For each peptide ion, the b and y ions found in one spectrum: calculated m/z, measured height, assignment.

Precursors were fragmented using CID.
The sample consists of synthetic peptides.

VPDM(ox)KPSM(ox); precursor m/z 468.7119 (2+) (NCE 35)
166.053 [10] y1, 312.155 [20] b3,
350.138 [20] y3, 370.651 [40] y6++,
419.178 [999] y7++, 459.191 [170] b4,
478.233 [20] y4, 587.286 [20] b5,
625.268 [30] y5, 740.295 [70] y6,
837.348 [30] y7

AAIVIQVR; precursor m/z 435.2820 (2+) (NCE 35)
143.081 [50] b2, 175.119 [60] y1,
256.166 [350] b3, 274.187 [150] y2,
355.234 [539] b4, 364.245 [999] y6++,
399.763 [30] y7++, 402.246 [350] y3,
468.318 [240] b5, 515.330 [849] y4,
596.377 [130] b6, 614.398 [809] y5,
695.445 [90] b7, 727.482 [250] y6

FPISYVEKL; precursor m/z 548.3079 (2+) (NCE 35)
245.128 [170] b2, 260.197 [90] y2,
358.213 [110] b3, 389.239 [50] y3,
426.247 [40] y7++, 445.245 [50] b4,
474.774 [999] y8++, 482.761 [30] b8++,
488.308 [100] y4, 608.308 [50] b5,
651.371 [180] y5, 707.376 [110] b6,
738.403 [729] y6, 836.419 [300] b7,
851.487 [549] y7, 948.540 [140] y8,
964.514 [100] b8

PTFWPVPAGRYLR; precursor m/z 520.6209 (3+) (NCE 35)
199.108 [50] b2, 346.176 [50] b3,
416.743 [40] y7++, 466.277 [10] y8++,
514.804 [430] y9++, 532.255 [40] b4,
607.843 [490] y10++, 681.378 [999] y11++,
728.377 [30] b6, 731.901 [310] y12++

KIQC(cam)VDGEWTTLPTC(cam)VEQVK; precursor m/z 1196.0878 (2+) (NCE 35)
503.282 [40] y4, 602.351 [20] y5,
629.344 [30] b5, 716.350 [20] b12++,
744.371 [230] b6, 762.381 [40] y6,
801.392 [10] b7, 815.401 [40] b14++,
863.429 [20] y7, 930.435 [100] b8,
931.454 [50] y16++, 944.950 [10] b16++,
960.482 [999] y8, 1073.566 [190] y9,
1075.498 [40] y18++, 1116.514 [120] b9,
1123.035 [50] b19++, 1132.040 [10] y19++,
1174.614 [180] y10, 1217.562 [50] b10,
1275.661 [180] y11, 1318.610 [80] b11,
1431.694 [589] b12, 1461.741 [160] y12,
1590.783 [30] y13, 1629.794 [20] b14,
1647.805 [300] y14, 1762.832 [70] y15,
1789.825 [10] b15, 1861.900 [10] y16,
1888.893 [20] b16